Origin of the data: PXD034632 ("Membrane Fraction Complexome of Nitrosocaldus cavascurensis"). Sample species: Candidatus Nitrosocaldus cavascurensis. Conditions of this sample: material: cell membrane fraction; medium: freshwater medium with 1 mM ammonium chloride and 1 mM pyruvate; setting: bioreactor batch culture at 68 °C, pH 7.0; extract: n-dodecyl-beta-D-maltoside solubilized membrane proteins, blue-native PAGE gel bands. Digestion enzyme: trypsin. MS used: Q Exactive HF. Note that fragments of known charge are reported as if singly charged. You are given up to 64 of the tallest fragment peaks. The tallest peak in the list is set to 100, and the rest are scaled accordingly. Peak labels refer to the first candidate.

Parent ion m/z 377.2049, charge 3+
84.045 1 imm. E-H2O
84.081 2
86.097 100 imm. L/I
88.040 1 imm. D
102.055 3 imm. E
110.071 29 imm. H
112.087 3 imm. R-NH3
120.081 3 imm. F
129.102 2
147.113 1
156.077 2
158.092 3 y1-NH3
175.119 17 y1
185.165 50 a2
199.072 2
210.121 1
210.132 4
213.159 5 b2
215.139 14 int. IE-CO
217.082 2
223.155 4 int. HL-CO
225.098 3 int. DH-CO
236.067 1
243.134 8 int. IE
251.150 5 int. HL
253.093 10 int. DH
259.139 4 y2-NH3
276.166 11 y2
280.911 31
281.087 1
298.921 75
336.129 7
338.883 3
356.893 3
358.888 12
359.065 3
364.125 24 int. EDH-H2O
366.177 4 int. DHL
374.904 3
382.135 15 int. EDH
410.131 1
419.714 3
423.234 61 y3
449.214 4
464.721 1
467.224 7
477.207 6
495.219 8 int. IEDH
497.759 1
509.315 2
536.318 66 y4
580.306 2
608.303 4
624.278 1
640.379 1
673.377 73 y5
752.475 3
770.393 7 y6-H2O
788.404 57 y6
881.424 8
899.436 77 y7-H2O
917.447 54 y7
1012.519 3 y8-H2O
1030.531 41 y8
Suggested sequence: VIEDHLFTR - 99%
Modified residues: none; Formula: C51H80N14O15; Theoretical neutral mass: 1128.5928 Da; Mass error: +0.1 ppm; Cleavages seen: 8 of 8; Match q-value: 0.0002; Protein match: Tritrans,polycis-undecaprenyl-diphosphate synthase (geranylgeranyl-diphosphate specific) (uppS, A0A2K5APZ6); Position in protein: 195-203; Taxon: Candidatus Nitrosocaldus; Observed mass: 1128.593 Da